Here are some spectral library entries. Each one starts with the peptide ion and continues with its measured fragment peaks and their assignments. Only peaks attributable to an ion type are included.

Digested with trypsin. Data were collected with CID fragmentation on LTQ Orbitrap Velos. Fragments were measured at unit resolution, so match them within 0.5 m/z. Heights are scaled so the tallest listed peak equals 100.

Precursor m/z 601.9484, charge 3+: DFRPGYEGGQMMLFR
322.19	29	y2
349.21	9	y5++
419.21	47	b3
433.26	19	b7++
435.31	37	y3
470.36	13	y8++
490.38	23	b9++
545.40	13	b10-H2O++ or a5
554.45	75	b10++
566.36	79	y4
567.47	20	y4 13C
573.30	9	b5
619.95	87	b11++
685.49	77	b12++
693.45	100	y12++
697.42	62	y5
698.42	20	y5 13C
736.36	14	b6
742.02	75	b13++
771.62	31	y13++
815.60	34	b14++
825.48	12	y6
865.40	25	b7
866.50	10	b7 13C
939.53	11	y8
979.52	9	b9
1107.51	8	b10
Certainty: near certain

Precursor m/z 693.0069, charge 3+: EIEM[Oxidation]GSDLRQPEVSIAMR
377.25	11	y3
451.86	43	y8++
577.33	42	y5
578.31	12	y5 13C
588.33	12	b10++
593.93	54	y10++
612.38	56	y16+++
645.28	8	b6-H2O
650.56	64	y11++
708.03	40	y12++
751.27	20	b13++ or y13++
760.21	17	b7-H2O
778.33	9	b7
780.14	100	y14++
785.50	13	b14-H2O++
853.67	40	y15++
873.43	11	b8-H2O
902.51	50	y8
903.53	19	y8 13C
918.19	55	y16++
Certainty: near certain

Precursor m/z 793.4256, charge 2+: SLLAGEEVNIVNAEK
314.21	14	b3
347.23	16	y3
385.25	13	b4
461.28	78	y4
553.36	22	b6-H2O
560.39	70	y5
571.42	20	b6
636.86	13	y12++
673.56	31	y6
682.43	29	b7-H2O
693.56	98	y13++
700.38	33	b7
784.11	45	precursor-H2O++
886.54	71	y8
887.69	25	y8 13C
913.63	16	b9
1008.65	13	b10-H2O
1015.64	78	y9
1016.63	33	y9 13C
1026.66	58	b10
1027.73	23	b10 13C
1107.75	17	b11-H2O
1108.70	18	b11-NH3
1125.70	73	b11
1126.79	34	b11 13C
1144.75	26	y10
1145.77	12	y10 13C
1201.74	100	y11
1202.80	41	y11 13C
1239.77	17	b12
1240.68	12	b12 13C
1272.73	66	y12
1273.78	20	y12 13C
1310.84	17	b13
1439.85	30	b14
1440.88	19	b14 13C
Certainty: near certain

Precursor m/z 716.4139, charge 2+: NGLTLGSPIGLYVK
285.20	14	b3
386.18	9	b4
409.26	15	y3
481.32	19	b5-H2O
499.35	9	b5
579.43	10	y5
625.33	13	b7-H2O
643.34	10	b7
707.55	50	precursor-H2O++
789.60	27	y7
876.63	31	y8
877.75	10	y8 13C
933.63	100	y9
934.66	16	y9 13C
1005.62	9	b11-H2O
1023.65	19	b11
1046.64	38	y10
1147.74	58	y11
1148.75	12	y11 13C
Certainty: near certain

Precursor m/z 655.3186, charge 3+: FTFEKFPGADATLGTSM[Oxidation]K
381.21	7	y3
482.26	11	y4
513.49	9	b9++
539.25	76	y5
540.35	15	y5 13C
570.69	11	b10++
582.67	10	y12++
597.40	29	b11-H2O++
606.25	23	b11++
704.61	39	b13-H2O++
713.44	27	b13++
735.40	7	y7-H2O
741.73	9	b14++
753.41	18	y7
754.49	6	y7 13C
792.65	8	b15++
800.54	11	b6
824.60	6	y8
858.73	100	y16++
909.39	13	b17++ or y17++
939.67	6	y9
Certainty: near certain

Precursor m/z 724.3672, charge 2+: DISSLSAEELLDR
229.13	3	b2
290.07	15	y2
316.12	3	b3
385.22	10	y3-H2O or b4-H2O
403.16	18	b4 or y3
498.21	22	b5-H2O
516.26	23	b5 or y4
585.28	6	b6-H2O
603.40	10	b6
610.16	23	y11++
627.29	3	y5-H2O
645.36	15	y5
656.41	5	b7-H2O
674.31	7	b7
715.54	8	precursor-H2O++
774.41	29	y6
803.36	7	b8
845.42	37	y7
846.41	9	y7 13C
914.43	8	b9-H2O or y8-H2O
932.45	100	y8
933.43	23	y8 13C
1045.51	30	y9 or b10
1132.68	11	y10
1133.60	3	y10 13C
1140.57	7	b11-H2O
1158.51	18	b11
1159.56	11	b11 13C
1219.61	21	y11
1220.66	8	y11 13C
1273.67	3	b12
Certainty: near certain